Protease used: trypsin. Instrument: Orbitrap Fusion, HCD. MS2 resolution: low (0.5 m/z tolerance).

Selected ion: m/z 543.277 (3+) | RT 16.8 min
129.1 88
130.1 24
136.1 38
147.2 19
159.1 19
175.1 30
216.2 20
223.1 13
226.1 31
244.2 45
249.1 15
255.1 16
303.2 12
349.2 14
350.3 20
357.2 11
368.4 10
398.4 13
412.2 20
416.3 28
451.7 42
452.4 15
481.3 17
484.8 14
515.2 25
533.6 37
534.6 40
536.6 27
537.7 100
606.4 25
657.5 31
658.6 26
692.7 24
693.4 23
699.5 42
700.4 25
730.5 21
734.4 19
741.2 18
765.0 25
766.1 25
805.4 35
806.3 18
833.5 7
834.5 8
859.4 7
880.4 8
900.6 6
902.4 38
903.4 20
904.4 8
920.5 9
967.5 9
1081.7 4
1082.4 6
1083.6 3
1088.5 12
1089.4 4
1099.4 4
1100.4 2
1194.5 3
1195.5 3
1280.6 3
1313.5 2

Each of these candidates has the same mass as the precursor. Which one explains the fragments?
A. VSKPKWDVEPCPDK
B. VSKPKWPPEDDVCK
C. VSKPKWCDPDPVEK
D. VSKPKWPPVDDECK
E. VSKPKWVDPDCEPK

The answer is VSKPKWPPEDDVCK, option B. The b and y ions that match come to 9 for A, 13 for B, 9 for C, 11 for D and 11 for E.

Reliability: high, 99%
Peak annotations: 129.1 (y1-H2O), 147.2 (y1), 159.1 (W immonium), 175.1 (y3 2+), 349.2 (y3), 412.2 (b4 or b7 2+), 451.7 (y8 2+), 481.3 (y12 3+), 537.7 (parent-H2O 3+), 657.5 (y11 2+), 741.2 (b13 2+), 765.0 (y13 2+), 805.4 (y7), 806.3 (y7 iso1), 902.4 (y8), 903.4 (y8 iso1), 920.5 (b8), 1088.5 (y9), 1089.4 (y9 iso1), 1313.5 (y11)